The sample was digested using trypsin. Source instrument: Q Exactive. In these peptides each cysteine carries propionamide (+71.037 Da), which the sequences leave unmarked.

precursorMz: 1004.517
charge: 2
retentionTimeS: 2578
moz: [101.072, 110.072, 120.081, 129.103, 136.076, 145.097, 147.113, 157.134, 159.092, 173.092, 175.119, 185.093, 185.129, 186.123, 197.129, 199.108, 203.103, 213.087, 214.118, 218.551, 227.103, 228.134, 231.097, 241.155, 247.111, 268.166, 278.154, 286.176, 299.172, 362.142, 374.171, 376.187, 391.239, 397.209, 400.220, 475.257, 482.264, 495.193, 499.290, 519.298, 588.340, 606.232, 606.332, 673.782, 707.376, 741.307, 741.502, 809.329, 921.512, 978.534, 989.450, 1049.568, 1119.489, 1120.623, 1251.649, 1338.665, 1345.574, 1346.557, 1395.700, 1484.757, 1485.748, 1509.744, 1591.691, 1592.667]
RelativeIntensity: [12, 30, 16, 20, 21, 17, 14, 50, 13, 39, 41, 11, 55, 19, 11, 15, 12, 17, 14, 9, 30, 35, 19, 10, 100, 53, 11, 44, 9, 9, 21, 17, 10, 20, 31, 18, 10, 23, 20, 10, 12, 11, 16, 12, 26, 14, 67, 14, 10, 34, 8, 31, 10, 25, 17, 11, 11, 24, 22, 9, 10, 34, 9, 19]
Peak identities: 101.072: imm. Q, 129.103: y1-18, 145.097: a2, 147.113: y1, 173.092: b2, 268.166: b3-18, 278.154: y2, 286.176: b3, 299.172: int(ALN), 391.239: y3, 400.220: b4, 482.264: b5-17, 499.290: b5, 519.298: y4, 606.332: y5, 707.376: y6, 921.512: y8, 978.534: y9, 1049.568: y10, 1251.649: y12, 1338.665: y13, 1395.700: y14, 1509.744: y15
Leading candidate: TALNVNGSMAAGTITSQLMK (almost certain)
PTMs: none | Elemental formula: C83H146N24O29S2 | Calculated monoisotopic mass: 2007.0129 Da | Share of listed intensity explained: 36% | Bonds covered: 16 of 19 | Precursor neutral mass: 2007.019 Da | Order taken from the database: T1-A2, M9-A10, T13-I14